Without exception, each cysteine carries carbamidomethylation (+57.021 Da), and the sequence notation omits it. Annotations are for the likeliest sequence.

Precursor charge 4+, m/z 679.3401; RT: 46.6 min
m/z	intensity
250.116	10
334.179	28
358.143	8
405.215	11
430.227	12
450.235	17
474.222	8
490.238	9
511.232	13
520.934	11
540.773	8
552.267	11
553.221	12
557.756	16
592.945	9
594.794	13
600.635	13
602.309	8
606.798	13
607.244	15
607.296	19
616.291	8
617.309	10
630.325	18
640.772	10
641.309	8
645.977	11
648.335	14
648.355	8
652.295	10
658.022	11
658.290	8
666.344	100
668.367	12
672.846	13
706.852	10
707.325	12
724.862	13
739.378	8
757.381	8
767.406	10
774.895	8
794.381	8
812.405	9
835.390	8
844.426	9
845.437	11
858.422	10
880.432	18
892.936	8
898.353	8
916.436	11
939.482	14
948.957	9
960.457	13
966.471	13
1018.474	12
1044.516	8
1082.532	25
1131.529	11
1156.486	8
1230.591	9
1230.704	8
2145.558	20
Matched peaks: y6 = 666.344, y8 +DV = 880.432, y10 +TT = 1082.532, b4 = 430.227, b8 = 845.437, b9 +D = 960.457, b11 +GN = 1131.529, b12 +V = 1230.591, y4-H2O = 450.235, y5-NH3 = 552.267, y6-H2O = 648.335, b7-NH3 = 757.381, b11-NH3^2 = 557.756, b12-H2O^2 = 606.798, b12-NH3^2 = 607.296, b14-H2O^2 = 706.852, b17-H2O^2 = 858.422, b19-H2O^2 = 966.471
Best hit: NTITKTDADGNVISTTTTDVPTSFSK
Conf.: very likely
Calculated mass: 2713.3294 Da | Explained intensity: 40% | Backbone bonds with an ion: 8 of 25 | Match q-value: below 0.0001 | Precursor neutral mass: 2713.331 Da | Order taken from the database: N1-T4, K5-A8, G10-N11, I13-T16, D19-V20, P21-K26

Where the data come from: Sample species: Flavobacterium johnsoniae. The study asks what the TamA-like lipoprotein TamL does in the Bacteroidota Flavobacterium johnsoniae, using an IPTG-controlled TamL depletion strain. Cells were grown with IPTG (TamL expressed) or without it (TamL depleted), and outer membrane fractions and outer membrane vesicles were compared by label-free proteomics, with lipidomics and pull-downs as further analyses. Conditions of this sample: medium: CYE medium. Enzyme: trypsin. The experiment used timsTOF Pro as its mass spectrometer.